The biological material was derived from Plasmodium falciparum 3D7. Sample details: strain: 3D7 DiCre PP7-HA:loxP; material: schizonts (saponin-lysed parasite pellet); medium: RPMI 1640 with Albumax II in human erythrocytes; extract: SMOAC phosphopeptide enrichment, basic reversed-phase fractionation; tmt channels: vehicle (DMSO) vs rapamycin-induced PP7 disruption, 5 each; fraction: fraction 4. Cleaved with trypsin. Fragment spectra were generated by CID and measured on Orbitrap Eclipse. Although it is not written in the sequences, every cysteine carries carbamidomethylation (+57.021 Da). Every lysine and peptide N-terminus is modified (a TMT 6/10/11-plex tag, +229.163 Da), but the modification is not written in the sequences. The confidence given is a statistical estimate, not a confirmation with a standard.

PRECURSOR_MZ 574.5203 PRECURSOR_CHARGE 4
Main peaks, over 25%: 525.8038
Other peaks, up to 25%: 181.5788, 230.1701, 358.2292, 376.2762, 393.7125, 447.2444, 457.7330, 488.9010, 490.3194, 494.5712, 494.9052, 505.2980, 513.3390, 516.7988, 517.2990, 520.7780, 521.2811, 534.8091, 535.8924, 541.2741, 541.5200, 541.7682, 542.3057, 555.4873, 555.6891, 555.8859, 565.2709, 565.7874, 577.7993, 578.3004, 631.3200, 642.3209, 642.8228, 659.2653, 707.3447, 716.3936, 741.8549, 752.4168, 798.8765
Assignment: QFPNS[Phospho]EENFHNEHK
Match confidence: firm, 99%
Modified residues: phosphorylation on S5
Formula: C92[13C]8H146N25[15N]2O33P
Matched intensity: 21%
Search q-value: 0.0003
Source protein: Serine/threonine protein kinase, putative (PF3D7_1356800, Q8IDD4)
Organism: Plasmodium falciparum
Precursor neutral mass: 2294.052 Da
Annotation:
| m/z | ion |
|---|---|
| 230.1701 | whole tag |
| 358.2292 | b(1) |
| 376.2762 | y(1) |
| 447.2444 | y(5)++ |
| 505.2980 | b(2) |
| 513.3390 | y(2) |
| 520.7780 | y(6)++ |
| 577.7993 | y(7)++ |
| 578.3004 | y(7)++ iso1 |
| 642.3209 | y(8)++ |
| 642.8228 | y(8)++ iso1 |
| 716.3936 | b(4) |